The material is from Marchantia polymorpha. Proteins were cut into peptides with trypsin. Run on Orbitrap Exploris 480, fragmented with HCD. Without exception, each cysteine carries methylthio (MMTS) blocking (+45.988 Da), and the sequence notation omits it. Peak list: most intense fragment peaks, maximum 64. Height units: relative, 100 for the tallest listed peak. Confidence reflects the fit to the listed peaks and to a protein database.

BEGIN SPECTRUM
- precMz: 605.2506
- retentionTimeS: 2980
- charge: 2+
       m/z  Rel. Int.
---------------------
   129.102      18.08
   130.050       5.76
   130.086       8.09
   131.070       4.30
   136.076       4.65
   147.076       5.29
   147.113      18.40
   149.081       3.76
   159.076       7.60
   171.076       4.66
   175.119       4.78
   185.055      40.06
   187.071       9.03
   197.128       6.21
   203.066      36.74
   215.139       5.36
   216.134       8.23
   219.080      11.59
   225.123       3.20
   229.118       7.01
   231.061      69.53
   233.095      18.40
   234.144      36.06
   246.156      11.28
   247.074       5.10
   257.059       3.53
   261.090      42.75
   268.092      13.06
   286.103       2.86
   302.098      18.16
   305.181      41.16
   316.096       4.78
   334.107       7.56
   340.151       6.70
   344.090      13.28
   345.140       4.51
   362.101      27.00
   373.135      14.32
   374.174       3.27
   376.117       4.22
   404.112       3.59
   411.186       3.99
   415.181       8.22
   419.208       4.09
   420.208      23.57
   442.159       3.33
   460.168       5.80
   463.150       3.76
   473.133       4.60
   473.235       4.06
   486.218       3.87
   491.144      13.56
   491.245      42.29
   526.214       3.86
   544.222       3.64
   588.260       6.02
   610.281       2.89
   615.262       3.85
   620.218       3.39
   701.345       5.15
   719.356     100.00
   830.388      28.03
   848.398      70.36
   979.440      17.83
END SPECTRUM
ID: DDMEIDADASK (confident)
Modified residues: none; Elemental formula: C47H76N12O23S; Calculated mass: 1208.4867 Da; Matched intensity: 81%; Cleavages seen: 8 of 10; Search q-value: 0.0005
Peak assignments: 129.102 -> y1-H2O, 130.086 -> y1-NH3, 147.113 -> y1, 159.076 -> internal AS, 187.071 -> internal DA, 203.066 -> a2, 216.134 -> y2-H2O, 219.080 -> internal DM-CO, 229.118 -> internal ID, 231.061 -> b2, 233.095 -> internal ME-CO, 234.144 -> y2, 247.074 -> internal DM, 261.090 -> internal ME, 302.098 -> internal DAD, 305.181 -> y3, 334.107 -> a3, 344.090 -> b3-H2O, 345.140 -> internal ADAS, 362.101 -> b3, 373.135 -> internal DADA, 374.174 -> internal MEI, 376.117 -> internal DME, 415.181 -> internal IDAD, 420.208 -> y4, 463.150 -> a4, 473.133 -> b4-H2O, 473.235 -> y5-H2O, 491.144 -> b4, 491.245 -> y5, 588.260 -> y6-H2O, 701.345 -> y7-H2O, 719.356 -> y7, 830.388 -> y8-H2O, 848.398 -> y8, 979.440 -> y9